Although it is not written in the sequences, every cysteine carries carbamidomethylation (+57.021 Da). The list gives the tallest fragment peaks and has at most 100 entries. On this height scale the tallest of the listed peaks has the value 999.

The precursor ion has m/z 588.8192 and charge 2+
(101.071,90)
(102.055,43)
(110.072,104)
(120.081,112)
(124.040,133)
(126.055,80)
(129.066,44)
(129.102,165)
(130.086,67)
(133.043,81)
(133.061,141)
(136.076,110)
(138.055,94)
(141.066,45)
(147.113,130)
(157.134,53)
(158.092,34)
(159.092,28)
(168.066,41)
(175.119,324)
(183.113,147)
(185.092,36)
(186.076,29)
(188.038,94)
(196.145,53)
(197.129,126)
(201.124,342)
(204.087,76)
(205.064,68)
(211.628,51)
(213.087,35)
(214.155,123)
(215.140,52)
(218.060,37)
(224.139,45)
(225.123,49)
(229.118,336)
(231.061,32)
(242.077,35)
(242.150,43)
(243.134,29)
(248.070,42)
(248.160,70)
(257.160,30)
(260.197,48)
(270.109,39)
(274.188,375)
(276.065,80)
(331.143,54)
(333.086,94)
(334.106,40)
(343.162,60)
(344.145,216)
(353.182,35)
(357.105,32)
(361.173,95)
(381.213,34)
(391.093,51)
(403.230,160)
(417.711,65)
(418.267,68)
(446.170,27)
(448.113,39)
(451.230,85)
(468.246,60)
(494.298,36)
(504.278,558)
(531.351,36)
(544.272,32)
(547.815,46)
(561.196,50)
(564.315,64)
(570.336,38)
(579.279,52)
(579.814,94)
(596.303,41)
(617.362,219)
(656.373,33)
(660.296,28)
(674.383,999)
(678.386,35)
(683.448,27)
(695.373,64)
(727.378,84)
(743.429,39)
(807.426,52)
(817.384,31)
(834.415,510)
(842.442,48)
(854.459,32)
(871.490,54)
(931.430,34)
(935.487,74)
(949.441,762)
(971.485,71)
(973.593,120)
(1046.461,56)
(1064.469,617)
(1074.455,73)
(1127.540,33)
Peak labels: y1 +K at 147.113, y2 +T at 248.160, y4 +GL at 418.267, y5 +L at 531.351, y6 +M(ox) at 678.386, y7 +E at 807.426, y8 +Q at 935.487, y8++ at 468.246, b2 +QI at 242.150, y1-H2O at 129.102, y1-NH3 at 130.086, y7-CH4SO at 743.429, y8-CH4SO at 871.490, b2-H2O at 224.139, b2-NH3 at 225.123, b3-NH3 at 353.182, b6-CH4SO at 695.373, a1 at 101.071, a2 at 214.155, p-H2O++ at 579.814, immonium E at 102.055
Likeliest peptide: QIQEM(ox)LGLTK
Confidence: highly likely, 90%
Modifications: oxidation on M5
Elemental formula: C50H89N13O17S
Calculated monoisotopic mass: 1175.6220 Da
Mass error: +1.6 ppm
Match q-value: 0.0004
Source protein: Protein transport protein Sec23B (Sec23b, Q9D662)
Organism: Mus musculus
Observed mass: 1175.624 Da
Stretches of unproven order: Q1-I2, G7-L8
Likely interfering peptide: LDDCGLTEVR [z=2] - y1 at 175.119, b2 at 229.118, y2 at 274.188, b3 at 344.145, y3 at 403.230, y4 at 504.278, b5 at 561.196, y5 at 617.362, y6 at 674.383, y7 at 834.415, y8 at 949.441, y9 at 1064.469

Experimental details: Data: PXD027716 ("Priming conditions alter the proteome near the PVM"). The biological source of the sample is Mus musculus. Conditions of this sample: strain: T. gondii ME49 expressing GFP and luciferase; material: bone marrow-derived dendritic cells; treatment: Toxoplasma gondii infection; time: 2 h post-infection. Protease used: trypsin. Peptides were fragmented with HCD and the spectra were recorded on Q Exactive HF.